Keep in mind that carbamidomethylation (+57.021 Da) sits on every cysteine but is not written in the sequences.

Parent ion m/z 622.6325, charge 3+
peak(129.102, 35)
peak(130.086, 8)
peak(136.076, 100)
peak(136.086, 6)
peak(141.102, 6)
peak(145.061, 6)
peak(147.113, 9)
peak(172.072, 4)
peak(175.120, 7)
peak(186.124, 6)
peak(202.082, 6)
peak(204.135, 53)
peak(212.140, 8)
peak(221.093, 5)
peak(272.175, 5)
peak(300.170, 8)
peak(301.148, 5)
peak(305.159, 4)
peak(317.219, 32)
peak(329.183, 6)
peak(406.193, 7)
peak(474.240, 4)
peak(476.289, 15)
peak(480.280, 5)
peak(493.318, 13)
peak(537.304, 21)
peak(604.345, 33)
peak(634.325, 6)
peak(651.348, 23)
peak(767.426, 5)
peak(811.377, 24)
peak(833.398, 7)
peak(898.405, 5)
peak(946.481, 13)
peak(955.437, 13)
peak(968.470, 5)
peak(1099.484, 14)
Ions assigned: 147.11 = y(1)+ +K, 204.14 = y(2)+ +G, 317.22 = y(3)+ +L, 480.28 = y(4)+ +Y, 537.30 = y(5)+ +G, 651.35 = y(6)+ +N, 811.38 = y(7)+ +C, 406.19 = y(7)++, 898.41 = y(8)+ +S, 955.44 = y(9)+ +G, 1099.48 = y(11)+ +GS, 476.29 = b(4)+, 604.35 = b(5)+ +Q, 129.10 = y(1)-H2O+, 130.09 = y(1)-NH3+, 186.12 = y(2)-H2O+, 634.33 = y(6)-NH3+, 145.06 = int(GS), 172.07 = int(NG), 202.08 = int(GSG), 221.09 = int(YG), 329.18 = int(SIQ), 136.08 = immonium Y
Candidate peptides:
* KFSIQYGSGSCNGYLGK (99%)
Calculated monoisotopic mass: 1864.8778 Da; Intensity explained: 82%; Cleavages seen: 12 of 16; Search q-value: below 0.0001; Organism: Caenorhabditis elegans; Residues the ladder does not order: K1-I4, G7-S8

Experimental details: Sample organism: Caenorhabditis elegans. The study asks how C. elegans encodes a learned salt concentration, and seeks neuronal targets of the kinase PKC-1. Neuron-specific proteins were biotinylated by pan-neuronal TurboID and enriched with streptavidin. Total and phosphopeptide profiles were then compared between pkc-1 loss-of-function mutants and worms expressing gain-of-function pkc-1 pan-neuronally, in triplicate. Recorded for this sample: material: whole animals, neuronal proteins labelled by TurboID; genotype: pan-neuronal pkc-1(A160E) gain of function; pan-neuronal TurboID; time: young adult; extract: streptavidin-enriched proteins, total peptides. Enzyme used for proteolysis: trypsin. Acquired on Q Exactive HF with HCD.